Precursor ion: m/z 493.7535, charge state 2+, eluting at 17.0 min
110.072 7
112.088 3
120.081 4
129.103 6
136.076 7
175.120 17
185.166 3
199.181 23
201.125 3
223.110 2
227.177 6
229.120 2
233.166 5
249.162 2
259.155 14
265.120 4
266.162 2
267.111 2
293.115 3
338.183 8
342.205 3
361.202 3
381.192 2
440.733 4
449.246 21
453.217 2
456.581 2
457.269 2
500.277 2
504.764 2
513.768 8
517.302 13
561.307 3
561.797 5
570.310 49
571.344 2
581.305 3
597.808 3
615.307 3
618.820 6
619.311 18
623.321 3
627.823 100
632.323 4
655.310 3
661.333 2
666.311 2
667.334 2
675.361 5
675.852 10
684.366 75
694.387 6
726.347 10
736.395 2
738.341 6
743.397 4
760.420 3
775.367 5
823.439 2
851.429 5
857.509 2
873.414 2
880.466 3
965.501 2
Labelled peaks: imm. H = 110.072, imm. R-17 = 112.088, y1 = 175.120, b2 = 201.125, b3 = 338.183, y7 = 873.414
First choice: ISHAEHHR
Reliability: very likely
Mods: none
Intensity explained: 7%
Cleavages seen: 4 of 7
Taxon: Acididesulfobacillus acetoxydans
Measured neutral mass: 985.492 Da
Residues whose order the peaks leave open: A4-H7

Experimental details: Source species: Acididesulfobacillus acetoxydans. Cells sonicated, proteins reduced, alkylated, captured by protein aggregation capture, trypsin digested, C8 cleanup; nanoLC EASY-nLC1000 C18 50 min gradient, Orbitrap Exploris 480 DDA, MaxQuant LFQ. Sample details: strain: DSM 29876; material: cells; medium: anoxic basal medium with glycerol and yeast extract; time: mid-exponential phase; treatment: nitrate as electron acceptor (20 mM nitrate). Peptides were produced with trypsin as the protease. Which instrument and fragmentation? Orbitrap Exploris 480 and HCD.